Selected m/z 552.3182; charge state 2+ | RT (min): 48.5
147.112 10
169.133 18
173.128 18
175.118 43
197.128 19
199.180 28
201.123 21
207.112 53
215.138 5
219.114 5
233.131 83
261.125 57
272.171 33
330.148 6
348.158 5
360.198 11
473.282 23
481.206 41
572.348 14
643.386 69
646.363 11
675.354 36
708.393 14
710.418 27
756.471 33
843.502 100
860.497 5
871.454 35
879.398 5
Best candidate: M[Oxidation]LSIAVIGAGR - almost certain, 99%
Monoisotopic mass: 1102.6169 Da
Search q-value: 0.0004
Order taken from the database: M1-L2, G8-G10
Peak assignments: 175.118 (y1), 360.198 (y4), 473.282 (y5), 572.348 (y6), 643.386 (y7), 756.471 (y8), 843.502 (y9), 261.125 (b2), 348.158 (b3), 197.128 (b2-CH4SO), 330.148 (b3-H2O), 233.131 (a2), 173.128 (internal-LS-CO), 201.123 (internal-LS)

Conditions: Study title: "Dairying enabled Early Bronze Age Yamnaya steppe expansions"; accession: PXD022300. Conditions of this sample: organism: Homo sapiens; material: dental calculus (ancient). Digestion protease: trypsin. The measurements were made on Q Exactive HF.